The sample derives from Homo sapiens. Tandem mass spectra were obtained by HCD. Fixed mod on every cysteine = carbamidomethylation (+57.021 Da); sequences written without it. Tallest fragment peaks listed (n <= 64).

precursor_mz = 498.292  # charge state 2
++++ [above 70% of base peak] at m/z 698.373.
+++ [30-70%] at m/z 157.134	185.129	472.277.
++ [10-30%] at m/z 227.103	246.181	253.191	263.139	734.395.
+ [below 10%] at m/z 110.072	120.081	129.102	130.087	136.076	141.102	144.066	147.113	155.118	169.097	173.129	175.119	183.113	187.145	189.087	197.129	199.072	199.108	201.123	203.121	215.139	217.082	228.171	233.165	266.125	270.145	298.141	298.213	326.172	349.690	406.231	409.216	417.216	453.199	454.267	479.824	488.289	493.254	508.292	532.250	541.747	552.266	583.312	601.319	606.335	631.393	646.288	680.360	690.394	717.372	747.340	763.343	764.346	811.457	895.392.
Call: ALIPEPEVK
Chance of being right: 99%
Other candidates: none in contention
Modified residues: none
Monoisotopic mass: 994.5699 Da
Matched intensity: 66%
Residues whose order the peaks leave open: A1-L2, P6-E7
Annotated peaks: 147.113 (y1), 246.181 (y2), 472.277 (y4), 601.319 (y5), 698.373 (y6), 349.690 (y6²⁺), 811.457 (y7), 406.231 (y7²⁺), 185.129 (b2), 298.213 (b3), 129.102 (y1-H2O), 130.087 (y1-NH3), 228.171 (y2-H2O), 454.267 (y4-H2O), 583.312 (y5-H2O), 680.360 (y6-H2O), 157.134 (a2), 199.108 (int PE-CO), 227.103 (int PE), 326.172 (int PEV), 453.199 (int PEPE), 552.266 (int PEPEV)